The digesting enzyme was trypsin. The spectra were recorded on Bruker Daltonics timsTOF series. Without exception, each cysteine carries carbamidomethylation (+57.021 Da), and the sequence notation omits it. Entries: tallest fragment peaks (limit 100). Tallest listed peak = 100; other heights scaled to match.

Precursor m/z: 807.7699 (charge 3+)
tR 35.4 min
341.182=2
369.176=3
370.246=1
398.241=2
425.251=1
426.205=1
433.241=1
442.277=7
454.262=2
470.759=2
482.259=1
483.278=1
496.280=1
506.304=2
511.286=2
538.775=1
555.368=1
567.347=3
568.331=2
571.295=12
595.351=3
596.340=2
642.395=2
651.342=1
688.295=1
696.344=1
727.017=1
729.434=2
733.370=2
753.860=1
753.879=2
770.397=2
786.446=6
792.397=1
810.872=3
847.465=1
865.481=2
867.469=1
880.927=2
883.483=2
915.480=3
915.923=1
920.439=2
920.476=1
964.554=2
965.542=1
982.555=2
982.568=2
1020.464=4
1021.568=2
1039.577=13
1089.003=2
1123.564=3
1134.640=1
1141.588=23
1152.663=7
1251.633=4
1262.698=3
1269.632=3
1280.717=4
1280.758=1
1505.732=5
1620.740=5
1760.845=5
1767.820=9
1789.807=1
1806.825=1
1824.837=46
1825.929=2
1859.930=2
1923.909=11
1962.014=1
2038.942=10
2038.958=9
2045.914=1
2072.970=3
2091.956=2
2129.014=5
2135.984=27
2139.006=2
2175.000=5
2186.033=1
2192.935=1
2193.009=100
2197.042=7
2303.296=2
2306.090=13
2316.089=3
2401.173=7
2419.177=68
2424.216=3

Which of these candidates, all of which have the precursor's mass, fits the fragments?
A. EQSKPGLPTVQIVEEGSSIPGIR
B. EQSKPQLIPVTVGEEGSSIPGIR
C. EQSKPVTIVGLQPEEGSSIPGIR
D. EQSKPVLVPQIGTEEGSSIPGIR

Choose C, EQSKPVTIVGLQPEEGSSIPGIR. Series b and y, matched ions: 6 for A, 9 for B, 15 for C and 6 for D.

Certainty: very strong
Peak identities:
398.241	internal VGLQ
425.251	y4-NH3
433.241	b8-H2O 2+
442.277	y4
483.278	b9-NH3 2+
511.286	b10-H2O 2+
555.368	y5
567.347	internal PVTIVG
568.331	b11-NH3 2+
571.295	y11 2+
642.395	y6
651.342	b6-H2O
729.434	y7
770.397	b7
786.446	y8
865.481	b8-H2O
883.483	b8
915.480	y9
964.554	b9-H2O
965.542	b9-NH3
982.555	b9
1021.568	b10-H2O
1039.577	b10
1123.564	y11-H2O
1134.640	b11-H2O
1141.588	y11
1152.663	b11
1251.633	y12-H2O
1262.698	b12-H2O
1269.632	y12
1280.717	b12
1962.014	b19-H2O
Probable second peptide in the scan: LLGPDVGFDSINDRPM[Oxidation]AEELSK [z=3] - y8 920.439, y13 1505.732, y14 1620.740, y15 1767.820, y16 1824.837, y17 1923.909, y18 2038.942, y19 2135.984, b20 2186.033, y20 2193.009, y21 2306.090